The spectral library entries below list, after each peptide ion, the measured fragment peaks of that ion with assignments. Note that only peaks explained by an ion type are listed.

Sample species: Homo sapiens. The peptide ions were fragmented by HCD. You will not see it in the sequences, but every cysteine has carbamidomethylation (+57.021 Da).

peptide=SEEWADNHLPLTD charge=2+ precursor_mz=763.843
#1 [110.072 87] = imm(H)
#2 [134.045 90] = y1
#3 [159.092 340] = imm(W)
#4 [183.150 256] = internal LP-28
#5 [187.144 52] = internal LT-28
#6 [189.087 604] = a2
#7 [199.072 101] = b2-18
#8 [211.145 207] = internal LP
#9 [215.139 86] = internal LT
#10 [217.082 999] = b2
#11 [235.093 567] = y2
#12 [241.081 49] = internal EE-18
#13 [251.151 66] = internal HL
#14 [252.110 99] = internal NH
#15 [259.092 48] = internal EE
#16 [288.136 47] = internal EW-28
#17 [294.182 52] = internal PLT-18
#18 [298.119 121] = internal EW-18
#19 [312.192 130] = internal PLT
#20 [316.130 55] = internal EW
#21 [328.114 78] = b3-18
#22 [330.166 89] = y3-18
#23 [346.125 318] = b3
#24 [365.194 128] = internal NHL
#25 [367.137 200] = internal DNH
#26 [427.219 171] = y4-18
#27 [438.174 154] = internal ADNH
#28 [445.230 205] = y4
#29 [480.221 189] = internal DNHL
#30 [532.204 73] = b4
#31 [558.311 53] = y5
#32 [603.244 53] = b5
#33 [969.370 119] = b8
#34 [995.477 67] = y9
#35 [1054.461 63] = a9
#36 [1065.435 59] = b9-17
#37 [1082.454 157] = b9
#38 [1292.594 49] = b11
Estimated probability: 99%

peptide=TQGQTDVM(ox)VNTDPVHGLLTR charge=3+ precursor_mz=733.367
#1 [175.119 80] = y1
#2 [186.087 84] = internal QG
#3 [202.119 46] = a2
#4 [212.103 158] = b2-18
#5 [213.087 57] = b2-17
#6 [230.114 999] = b2
#7 [247.111 46] = internal VM(ox)
#8 [269.125 94] = b3-18
#9 [270.106 42] = b3-17
#10 [276.167 72] = y2
#11 [287.135 179] = b3
#12 [348.711 143] = y6^2+
#13 [389.251 108] = y3
#14 [398.166 46] = b4-17
#15 [415.193 114] = b4
#16 [446.772 219] = y8^2+
#17 [463.190 81] = internal TDVM(ox)
#18 [502.335 39] = y4
#19 [504.285 40] = y9^2+
#20 [554.809 45] = y10^2+
#21 [559.357 378] = y5
#22 [611.830 107] = y11^2+
#23 [631.266 41] = b6
#24 [661.366 95] = y12^2+
#25 [696.416 263] = y6
#26 [727.368 45] = precursor-18^3+
#27 [727.698 75] = precursor-17^3+
#28 [730.330 39] = b7
#29 [752.417 44] = y14-64^2+
#30 [784.418 140] = y14^2+
#31 [841.931 159] = y15^2+
#32 [947.976 64] = y17-17^2+
#33 [952.995 160] = y18-64^2+
#34 [956.485 52] = y17^2+
#35 [975.989 103] = y18-18^2+
#36 [976.487 164] = y18-17^2+
#37 [984.995 659] = y18^2+
#38 [1007.566 100] = y9
#39 [1108.615 86] = y10
#40 [1222.656 143] = y11
#41 [1321.729 45] = y12
Estimated probability: 99%

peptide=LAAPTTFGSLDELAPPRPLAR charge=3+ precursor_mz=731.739
#1 [120.081 55] = imm(F)
#2 [141.102 56] = internal AP-28
#3 [157.134 195] = a2
#4 [169.097 51] = internal AP
#5 [171.113 168] = internal PT-28
#6 [175.119 134] = y1
#7 [181.097 92] = internal PT-18
#8 [185.128 601] = b2
#9 [199.108 194] = internal PT
#10 [211.144 32] = internal PL
#11 [256.166 165] = b3
#12 [282.145 190] = internal PTT-18
#13 [300.155 56] = internal PTT
#14 [403.755 137] = y7^2+
#15 [456.290 28] = y4
#16 [495.812 94] = y9^2+
#17 [560.336 294] = y10^2+
#18 [617.846 86] = y11^2+
#19 [646.687 605] = y18^3+
#20 [670.363 96] = y19^3+
#21 [670.696 157] = y19^3+ 13C
#22 [674.392 124] = y12^2+
#23 [717.905 227] = y13^2+
#24 [746.416 999] = y14^2+
#25 [789.473 127] = y7-17
#26 [806.497 57] = y7
#27 [819.951 756] = y15^2+
#28 [861.478 28] = y16-18^2+
#29 [870.476 833] = y16^2+
#30 [911.998 55] = y17-18^2+
#31 [912.491 82] = y17-17^2+
#32 [920.999 496] = y17^2+
#33 [960.525 31] = y18-18^2+
#34 [969.527 923] = y18^2+
#35 [1005.043 198] = y19^2+
#36 [1040.565 71] = y20^2+
Estimated probability: 99%

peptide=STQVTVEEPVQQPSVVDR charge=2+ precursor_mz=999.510
#1 [171.077 137] = b2-18
#2 [173.129 37] = internal VT-28
#3 [175.119 231] = y1
#4 [183.114 106] = internal VT-18
#5 [189.088 26] = b2
#6 [200.140 27] = internal QV-28
#7 [201.124 40] = internal VT
#8 [212.104 25] = internal TQ-18
#9 [228.134 80] = internal QV
#10 [230.114 85] = internal TQ
#11 [290.147 70] = y2
#12 [299.136 196] = b3-18
#13 [311.172 64] = internal TQV-18
#14 [317.146 168] = b3
#15 [325.188 32] = internal PVQ
#16 [329.183 33] = internal TQV
#17 [389.214 141] = y3
#18 [416.216 108] = b4
#19 [453.247 28] = internal PVQQ
#20 [499.254 144] = b5-18
#21 [517.265 88] = b5
#22 [575.319 27] = y5
#23 [598.322 184] = b6-18
#24 [599.312 33] = b6-17
#25 [672.368 660] = y6
#26 [783.407 28] = y7-17
#27 [800.434 93] = y7
#28 [856.410 27] = b8-18
#29 [928.492 108] = y8
#30 [1027.560 32] = y9
#31 [1107.572 26] = y10-17
#32 [1124.609 999] = y10
#33 [1235.652 61] = y11-18
#34 [1236.626 29] = y11-17
#35 [1253.651 253] = y11
#36 [1364.690 37] = y12-18
#37 [1365.681 74] = y12-17
#38 [1382.685 295] = y12
#39 [1481.754 133] = y13
#40 [1582.800 142] = y14
Estimated probability: 99%